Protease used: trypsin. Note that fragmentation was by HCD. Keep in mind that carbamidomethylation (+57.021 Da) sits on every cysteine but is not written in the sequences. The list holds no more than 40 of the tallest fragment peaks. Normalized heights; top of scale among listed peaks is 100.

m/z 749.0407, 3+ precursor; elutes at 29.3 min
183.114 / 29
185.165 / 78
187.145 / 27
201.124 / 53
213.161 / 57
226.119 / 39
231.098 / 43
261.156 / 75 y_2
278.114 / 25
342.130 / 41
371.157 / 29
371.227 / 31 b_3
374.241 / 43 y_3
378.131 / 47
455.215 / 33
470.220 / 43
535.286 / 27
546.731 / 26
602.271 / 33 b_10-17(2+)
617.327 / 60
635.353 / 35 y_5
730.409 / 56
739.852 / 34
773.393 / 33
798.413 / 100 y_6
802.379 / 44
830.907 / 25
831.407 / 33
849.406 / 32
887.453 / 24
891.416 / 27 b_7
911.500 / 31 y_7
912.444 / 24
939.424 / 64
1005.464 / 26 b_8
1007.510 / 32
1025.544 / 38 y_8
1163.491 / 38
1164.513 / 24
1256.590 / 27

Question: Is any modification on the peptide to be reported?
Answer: No, none to report.

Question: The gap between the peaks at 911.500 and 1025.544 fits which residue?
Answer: Peak-to-peak difference 114.044; matches asparagine (N), residue mass 114.043.

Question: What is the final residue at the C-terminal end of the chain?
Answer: K = lysine.

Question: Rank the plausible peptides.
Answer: KLEENYNNNTNIYNFINK [probable]

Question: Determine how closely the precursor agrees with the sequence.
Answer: Compared with the calculated m/z (749.0343), the error amounts to +8.5 ppm.